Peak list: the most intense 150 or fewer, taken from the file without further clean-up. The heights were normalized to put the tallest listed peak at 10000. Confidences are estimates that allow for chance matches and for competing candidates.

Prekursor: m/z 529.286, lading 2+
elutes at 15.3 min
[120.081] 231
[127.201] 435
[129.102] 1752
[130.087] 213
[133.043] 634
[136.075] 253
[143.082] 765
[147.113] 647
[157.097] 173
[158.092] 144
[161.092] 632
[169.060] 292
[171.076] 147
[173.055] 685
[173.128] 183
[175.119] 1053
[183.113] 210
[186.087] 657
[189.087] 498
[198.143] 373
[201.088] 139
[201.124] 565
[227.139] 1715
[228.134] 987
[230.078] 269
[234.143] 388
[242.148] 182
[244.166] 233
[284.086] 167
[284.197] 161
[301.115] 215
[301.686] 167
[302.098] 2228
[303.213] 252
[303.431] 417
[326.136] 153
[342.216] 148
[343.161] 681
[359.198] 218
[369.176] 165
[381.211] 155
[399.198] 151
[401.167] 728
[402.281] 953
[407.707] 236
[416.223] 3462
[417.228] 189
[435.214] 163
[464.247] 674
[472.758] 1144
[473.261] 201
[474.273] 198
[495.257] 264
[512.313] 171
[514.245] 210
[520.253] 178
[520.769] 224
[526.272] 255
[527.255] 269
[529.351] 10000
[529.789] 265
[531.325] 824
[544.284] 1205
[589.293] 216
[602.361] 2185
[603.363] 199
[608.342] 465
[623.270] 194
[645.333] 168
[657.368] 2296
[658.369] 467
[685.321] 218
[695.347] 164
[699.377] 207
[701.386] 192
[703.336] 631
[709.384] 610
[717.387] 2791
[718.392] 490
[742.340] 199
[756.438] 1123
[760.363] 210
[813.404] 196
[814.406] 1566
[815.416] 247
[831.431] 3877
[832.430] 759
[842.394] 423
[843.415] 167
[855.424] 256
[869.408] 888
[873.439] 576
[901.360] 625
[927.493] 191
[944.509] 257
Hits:
1. (ac)-ALNDAEVRK	confident, 99%
Formula: C44H76N14O16
Theoretical neutral mass: 1056.5564 Da
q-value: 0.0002
Protein's organism: Stylophora pistillata
Residues whose order the peaks leave open: none
Ion assignments:
| m/z | ion |
|---|---|
| 147.113 | y(1) |
| 303.213 | y(2) |
| 402.281 | y(3) |
| 531.325 | y(4) |
| 602.361 | y(5) |
| 301.686 | y(5)²⁺ |
| 717.387 | y(6) |
| 359.198 | y(6)²⁺ |
| 831.431 | y(7) |
| 416.223 | y(7)²⁺ |
| 944.509 | y(8) |
| 472.758 | y(8)²⁺ |
| 227.139 | b(2) |
| 129.102 | y(1)-H2O |
| 130.087 | y(1)-NH3 |
| 699.377 | y(6)-H2O |
| 814.406 | y(7)-NH3 |
| 407.707 | y(7)-NH3²⁺ |
| 927.493 | y(8)-NH3 |
| 464.247 | y(8)-NH3²⁺ |
| 520.769 | precursor-NH3²⁺ |
| 201.088 | internal AE |
| 228.134 | internal LN |
| 230.078 | internal ND |
| 301.115 | internal NDA |
| 343.161 | internal LND |
| 473.261 | y(8)²⁺+i |
| 603.363 | y(5)+i |
| 718.392 | y(6)+i |
| 815.416 | y(7)-NH3+i |
| 832.430 | y(7)+i |

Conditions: Sample from Stylophora pistillata. Sample conditions: material: whole body tissue; treatment: seawater pCO2 ~480 ppm (control); time: 62 days; medium: seawater at 28 C; method: Q Exactive HF, label-free. Enzyme: trypsin. Precursors were fragmented using HCD.